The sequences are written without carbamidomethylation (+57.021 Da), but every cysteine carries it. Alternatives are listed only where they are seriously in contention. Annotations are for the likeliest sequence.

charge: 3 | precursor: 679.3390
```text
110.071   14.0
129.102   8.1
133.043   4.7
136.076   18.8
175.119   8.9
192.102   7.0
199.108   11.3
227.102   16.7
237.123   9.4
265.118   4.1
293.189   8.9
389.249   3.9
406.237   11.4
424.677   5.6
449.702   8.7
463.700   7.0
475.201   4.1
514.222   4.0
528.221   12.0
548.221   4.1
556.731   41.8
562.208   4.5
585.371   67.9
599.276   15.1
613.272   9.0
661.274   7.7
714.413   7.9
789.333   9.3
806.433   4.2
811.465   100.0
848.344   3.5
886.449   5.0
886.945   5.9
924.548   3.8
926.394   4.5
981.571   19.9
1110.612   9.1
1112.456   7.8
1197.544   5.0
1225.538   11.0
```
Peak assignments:
m/z 110.07: H immonium
m/z 133.04: C(cam) immonium
m/z 136.08: Y immonium
m/z 175.12: y1
m/z 199.11: internal PE-CO
m/z 227.10: internal PE
m/z 237.12: a2
m/z 265.12: b2
m/z 293.19: y5++
m/z 389.25: y3
m/z 406.24: y7++
m/z 463.70: b7++
m/z 528.22: b8++
m/z 548.22: b9-NH3++
m/z 556.73: b9++
m/z 562.21: b4
m/z 585.37: y5
m/z 613.27: b10++
m/z 661.27: b5
m/z 714.41: y6
m/z 789.33: b6
m/z 806.43: y14++
m/z 811.47: y7
m/z 886.45: y15++
m/z 886.95: y15++ 13C
m/z 924.55: y8
m/z 926.39: b7
m/z 981.57: y9
m/z 1110.61: y10
m/z 1112.46: b9
m/z 1197.54: a10
m/z 1225.54: b10
Matches: {"YTCHVQHEGLPEPVTLR": "99%"}
PTMs: only the fixed ones | Elemental formula: C89H138N26O27S | Calculated monoisotopic mass: 2034.9945 Da | Precursor mass error: +0.3 ppm | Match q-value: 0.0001 | From protein: HLA class I histocompatibility antigen, alpha chain E (HLA-E, P13747) | Protein positions: 278-294 | Taxon: Homo sapiens

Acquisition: Organism(s): Homo sapiens. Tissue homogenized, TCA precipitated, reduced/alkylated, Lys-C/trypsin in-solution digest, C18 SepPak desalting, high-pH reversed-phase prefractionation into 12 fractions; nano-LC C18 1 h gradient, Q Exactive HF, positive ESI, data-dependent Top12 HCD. The sample: material: right atrium biopsy; clinical group: mitral valve regurgitation; fraction: 12. Proteins were proteolysed with trypsin. Peptides were fragmented with HCD.